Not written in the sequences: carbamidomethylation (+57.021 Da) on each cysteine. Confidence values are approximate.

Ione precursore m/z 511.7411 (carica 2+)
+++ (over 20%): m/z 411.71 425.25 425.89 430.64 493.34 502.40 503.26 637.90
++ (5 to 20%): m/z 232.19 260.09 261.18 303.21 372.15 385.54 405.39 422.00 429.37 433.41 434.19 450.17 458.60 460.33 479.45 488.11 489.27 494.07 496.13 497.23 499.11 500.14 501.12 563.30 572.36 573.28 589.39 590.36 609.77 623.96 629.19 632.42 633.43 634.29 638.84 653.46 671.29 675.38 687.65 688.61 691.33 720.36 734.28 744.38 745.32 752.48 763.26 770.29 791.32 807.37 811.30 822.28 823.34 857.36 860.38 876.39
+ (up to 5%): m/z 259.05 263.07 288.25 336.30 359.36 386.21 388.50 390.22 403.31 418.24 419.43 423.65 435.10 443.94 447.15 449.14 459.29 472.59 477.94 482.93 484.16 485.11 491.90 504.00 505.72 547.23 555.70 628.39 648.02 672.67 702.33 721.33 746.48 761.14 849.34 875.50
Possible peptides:
- AEM[Oxidation]QLMAGR: 70%
- AEMQLM[Oxidation]AGR: 30%
Protein: Aspartate aminotransferase (KP509_20G012700, A0A8T2SEZ2)
Location: 368-376
Taxon: Ceratopteris richardii
Annotation for the first candidate:
prec-H2O++ 502.40
y7++ 411.71
y7 822.28
b5 589.39
y3 303.21
b6 720.36
y4 434.19
y6 675.38
y7 isotope 823.34
b5 isotope 590.36
b7 791.32
y2 232.19
y5 547.23
b6-H2O 702.33
y4 isotope 435.10
b6 isotope 721.33

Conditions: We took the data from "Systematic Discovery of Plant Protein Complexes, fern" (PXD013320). The biological source of the sample is Ceratopteris richardii. The proteins were cleaved with trypsin. Analysis was carried out on Orbitrap Fusion. Fragment tolerance: 0.5 m/z.